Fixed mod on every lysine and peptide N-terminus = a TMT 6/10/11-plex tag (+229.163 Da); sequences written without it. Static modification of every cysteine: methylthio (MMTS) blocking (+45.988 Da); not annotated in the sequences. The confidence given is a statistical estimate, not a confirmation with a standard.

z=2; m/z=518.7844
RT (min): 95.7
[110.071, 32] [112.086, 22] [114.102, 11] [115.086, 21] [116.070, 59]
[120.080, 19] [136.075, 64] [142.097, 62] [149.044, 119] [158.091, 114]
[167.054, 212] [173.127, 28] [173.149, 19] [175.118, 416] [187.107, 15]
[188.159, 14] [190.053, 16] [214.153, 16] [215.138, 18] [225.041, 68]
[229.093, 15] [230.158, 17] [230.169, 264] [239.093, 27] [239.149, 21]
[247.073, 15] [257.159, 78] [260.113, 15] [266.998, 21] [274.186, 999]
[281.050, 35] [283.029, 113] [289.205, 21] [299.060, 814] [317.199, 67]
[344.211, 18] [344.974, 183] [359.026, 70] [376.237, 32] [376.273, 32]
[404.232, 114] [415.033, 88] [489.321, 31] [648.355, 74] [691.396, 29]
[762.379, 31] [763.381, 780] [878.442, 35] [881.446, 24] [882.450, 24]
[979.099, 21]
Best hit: SSIMDVR, fairly high, 90%
Modified residues: only the fixed ones
Calculated monoisotopic mass: 1035.5586 Da
Precursor mass error: -4.2 ppm
Cleavages seen: 5 of 6
Observed mass: 1035.554 Da
Residues whose order the peaks leave open: I3-M4
Assignments:
274.186: y2+
763.381: b5+
175.118: y1+
230.169: tag ion
404.232: b2+
158.091: y1-NH3+
257.159: y2-NH3+
648.355: b4+
317.199: b1+
376.237: a2+
489.321: a3+
112.086: immonium R-NH3
289.205: a1+
247.073: int. MD

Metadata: Species in the dataset: Mus musculus and Rattus norvegicus. The digest was prepared with trypsin. Source instrument: Q Exactive HF.